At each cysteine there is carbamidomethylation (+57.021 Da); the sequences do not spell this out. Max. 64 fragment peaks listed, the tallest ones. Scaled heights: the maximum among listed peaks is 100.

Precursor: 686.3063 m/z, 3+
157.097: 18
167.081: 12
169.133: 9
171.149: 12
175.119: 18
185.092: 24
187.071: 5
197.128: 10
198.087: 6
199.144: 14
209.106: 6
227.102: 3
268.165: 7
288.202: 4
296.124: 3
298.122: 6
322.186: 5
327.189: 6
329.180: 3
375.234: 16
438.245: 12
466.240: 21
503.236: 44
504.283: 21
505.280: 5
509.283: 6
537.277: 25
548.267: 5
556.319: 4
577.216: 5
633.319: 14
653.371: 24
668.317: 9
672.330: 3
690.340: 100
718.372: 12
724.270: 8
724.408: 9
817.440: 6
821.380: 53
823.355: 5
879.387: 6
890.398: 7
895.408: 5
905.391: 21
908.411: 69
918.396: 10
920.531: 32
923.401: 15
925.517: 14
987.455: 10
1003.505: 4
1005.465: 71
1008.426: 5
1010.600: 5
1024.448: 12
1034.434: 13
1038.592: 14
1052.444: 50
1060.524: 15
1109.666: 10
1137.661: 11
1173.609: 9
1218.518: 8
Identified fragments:
690.34 → y6
1005.47 → y9
908.41 → y8
821.38 → y7
1052.44 → b11
503.24 → y9++
537.28 → b6
185.09 → internal PS
466.24 → b5
905.39 → b10-H2O
157.10 → internal PS-CO
175.12 → y1
375.23 → y3
923.40 → b10
633.32 → y5
1034.43 → b11-H2O
438.25 → a5
1024.45 → a11
167.08 → internal PS-H2O
987.46 → y9-H2O
668.32 → b7
1218.52 → b13-H2O
890.40 → y8-H2O
509.28 → a6
198.09 → b3-H2O
322.19 → internal ALH
895.41 → a10
187.07 → internal GE
288.20 → y2
672.33 → y6-H2O
329.18 → b4
227.10 → internal EP
Leading candidate: GSALHAMN[Ammonia-loss]GTEPSMGEESIR [70%]; or anything else [30%]
Neutral mass: 2055.897 Da

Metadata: Organisms in this study: Alteromonas macleodii and Ruegeria pomeroyi DSS-3. Sample conditions: strain: DSS-3; material: cells; medium: acetate. Enzyme: trypsin. The data come from Orbitrap Fusion.